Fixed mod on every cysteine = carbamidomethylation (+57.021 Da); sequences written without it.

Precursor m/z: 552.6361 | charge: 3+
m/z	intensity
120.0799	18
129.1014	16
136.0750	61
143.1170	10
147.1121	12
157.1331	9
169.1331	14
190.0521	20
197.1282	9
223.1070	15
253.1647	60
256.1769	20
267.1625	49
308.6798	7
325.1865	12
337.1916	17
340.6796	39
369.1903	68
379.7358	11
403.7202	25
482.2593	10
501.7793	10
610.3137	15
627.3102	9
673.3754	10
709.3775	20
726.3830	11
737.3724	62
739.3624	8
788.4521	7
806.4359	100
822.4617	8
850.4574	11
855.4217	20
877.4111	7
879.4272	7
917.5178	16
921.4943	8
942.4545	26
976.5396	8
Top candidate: RVPT[Dehydrated]PM[Oxidation]GLPVQFTSK - 0.80
Assignments: b2-NH3++ (120.0799); y1-H2O (129.1014); y1 (147.1121); int(VP-CO) (169.1331); int(VP) (197.1282); b2 (256.1769); b5++ (267.1625); int(PVQ) (325.1865); b6++ (340.6796); b7++ (369.1903); y7++ (403.7202); y4 (482.2593); y5 (610.3137); b7-CH4SO (673.3754); a7 (709.3775); b7 (737.3724); y7 (806.4359); a8 (822.4617); b8 (850.4574); y9 (976.5396)

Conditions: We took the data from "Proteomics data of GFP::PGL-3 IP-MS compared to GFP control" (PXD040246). Species: Caenorhabditis elegans. The peptides result from digestion with trypsin. Run on Orbitrap Exploris 480, fragmented with HCD.